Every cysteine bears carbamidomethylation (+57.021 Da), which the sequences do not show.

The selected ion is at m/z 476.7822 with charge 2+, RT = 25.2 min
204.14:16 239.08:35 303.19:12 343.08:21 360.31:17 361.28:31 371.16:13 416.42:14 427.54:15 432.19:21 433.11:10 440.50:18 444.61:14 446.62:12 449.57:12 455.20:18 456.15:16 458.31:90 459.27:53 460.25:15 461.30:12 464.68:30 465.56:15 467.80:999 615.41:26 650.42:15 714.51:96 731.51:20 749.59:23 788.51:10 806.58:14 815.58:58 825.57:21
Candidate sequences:
* HTVAQIVGK (99%)
Modifications: none
Formula: C42H73N13O12
Explained intensity: 71%
Bond coverage: 5 of 8
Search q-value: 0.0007
Neutral mass: 951.550 Da
Stretches of unproven order: A4-I6, G8-K9
Explained peaks: 239.08 is b2 | 467.80 is parent-H2O++ | 615.41 is y6 | 650.42 is b6 | 714.51 is y7 | 731.51 is b7-H2O | 749.59 is b7 | 815.58 is y8

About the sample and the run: The sample was sourced from Staphylococcus aureus subsp. aureus str. Newman. The proteins underwent trypsin digestion. MS2 fragmentation method: CID. Expect fragment mass errors of up to 0.5 m/z.